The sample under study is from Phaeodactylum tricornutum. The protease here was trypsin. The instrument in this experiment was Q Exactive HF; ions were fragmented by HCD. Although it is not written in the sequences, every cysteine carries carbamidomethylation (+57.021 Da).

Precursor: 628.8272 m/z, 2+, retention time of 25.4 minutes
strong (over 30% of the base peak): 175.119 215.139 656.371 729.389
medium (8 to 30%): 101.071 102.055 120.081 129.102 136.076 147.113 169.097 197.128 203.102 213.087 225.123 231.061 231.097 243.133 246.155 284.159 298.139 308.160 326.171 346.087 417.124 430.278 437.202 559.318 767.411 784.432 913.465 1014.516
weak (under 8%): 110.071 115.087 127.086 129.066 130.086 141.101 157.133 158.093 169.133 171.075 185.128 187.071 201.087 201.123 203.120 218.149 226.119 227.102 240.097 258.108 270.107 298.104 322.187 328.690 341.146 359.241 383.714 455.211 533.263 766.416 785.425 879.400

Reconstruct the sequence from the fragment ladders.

Since the precursor at m/z 628.8272 has charge 2+, its neutral mass is 1255.640 Da.

The y ladder begins at 19.018 (water plus a proton) and is read from the C-terminus:
y1 175.119: +156.101 = R
y2 246.155: +71.036 = A
y3 359.241: +113.086 = L/I
y4 430.278: +71.037 = A
y5 559.318: +129.040 = E
y6 656.371: +97.053 = P
y7 784.432: +128.061 = Q
y8 913.465: +129.033 = E
y9 1014.516: +101.051 = T
Last y -> MH+ (whole peptide): 242.13 = tentatively E + L/I, or K + N, order unknown

The steps fix <gap 242.13>TEQPEALAR, where a mass stands for residues that they leave open. L is written for L/I.

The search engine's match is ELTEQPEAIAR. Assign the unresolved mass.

EL accounts for the 242.13 gap (calc. 242.127).
The peptide's calculated mass is 1255.641 Da.

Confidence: 0.99
What each peak is: imm(Q) = 101.07, a1 = 102.06, internal-AI-CO = 157.13, y1-NH3 = 158.09, y1 = 175.12, internal-AI = 185.13, internal-EA = 201.09, internal-TE-CO = 203.10, internal-TE-H2O = 213.09, a2 = 215.14, b2-H2O = 225.12, internal-QP = 226.12, internal-PE = 227.10, internal-TE = 231.10, internal-EQ-H2O = 240.10, b2 = 243.13, y2 = 246.16, internal-EQ = 258.11, internal-PEA = 298.14, b3-H2O = 326.17, y6++ = 328.69, y3 = 359.24, y7-H2O++ = 383.71, y4 = 430.28, b4-H2O = 455.21, y5 = 559.32, y6 = 656.37, y7-H2O = 766.42, y7-NH3 = 767.41, y7 = 784.43, y8 = 913.47, y9 = 1014.52